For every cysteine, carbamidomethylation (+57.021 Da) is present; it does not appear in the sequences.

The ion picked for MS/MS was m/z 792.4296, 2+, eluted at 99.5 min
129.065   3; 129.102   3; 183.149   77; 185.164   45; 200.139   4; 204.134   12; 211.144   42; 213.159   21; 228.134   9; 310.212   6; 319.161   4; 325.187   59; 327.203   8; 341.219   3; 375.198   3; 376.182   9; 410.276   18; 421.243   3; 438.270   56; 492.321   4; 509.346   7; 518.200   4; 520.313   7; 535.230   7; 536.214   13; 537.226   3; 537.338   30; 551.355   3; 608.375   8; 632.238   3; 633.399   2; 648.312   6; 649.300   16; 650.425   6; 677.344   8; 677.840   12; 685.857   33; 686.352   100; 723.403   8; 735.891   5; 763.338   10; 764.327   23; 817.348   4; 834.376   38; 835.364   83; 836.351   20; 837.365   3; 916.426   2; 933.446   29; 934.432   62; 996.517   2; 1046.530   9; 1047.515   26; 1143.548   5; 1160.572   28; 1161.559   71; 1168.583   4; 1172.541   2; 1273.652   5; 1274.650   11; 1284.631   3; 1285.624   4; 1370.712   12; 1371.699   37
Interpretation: LVPINLVADICGN[Deamidated]GK
Posterior probability: 0.98
Modifications: deamidation on N13
Chemical formula: C69H118N18O22S
Theoretical neutral mass: 1582.8389 Da
Mass error: +3.6 ppm
Intensity explained: 77%
Bonds covered: 13 of 14
Neutral mass: 1582.845 Da
Stretches of unproven order: G14-K15
Fragment annotation: y13²⁺ = 686.352; y8 = 835.364; internal-PI-CO = 183.149; y11 = 1161.559; y9 = 934.432; internal-PIN = 325.187; internal-PINL = 438.270; a2 = 185.164; internal-PI = 211.144; y13 = 1371.699; b5 = 537.338; y10 = 1047.515; y7 = 764.327; b2 = 213.159; y6 = 649.300; y5 = 536.214; y13-NH3²⁺ = 677.840; y2 = 204.134; y12 = 1274.650; y4 = 376.182; internal-IN = 228.134; internal-NLV = 327.203; y13-H2O²⁺ = 677.344; internal-PINLVA = 608.375; b5-NH3 = 520.313; a5 = 509.346; b3 = 310.212; b6 = 650.425; y14²⁺ = 735.891; y11-H2O = 1143.548; y3 = 319.161; internal-IN-CO = 200.139; y8-H2O = 817.348; internal-INL = 341.219; y1-H2O = 129.102; b6-NH3 = 633.399; y9-H2O = 916.426

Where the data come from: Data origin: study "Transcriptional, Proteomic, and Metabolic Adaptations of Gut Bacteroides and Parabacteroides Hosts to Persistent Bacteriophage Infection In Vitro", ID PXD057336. Proteins were proteolysed with trypsin. Precursors were fragmented using HCD; instrument: Orbitrap Exploris 480.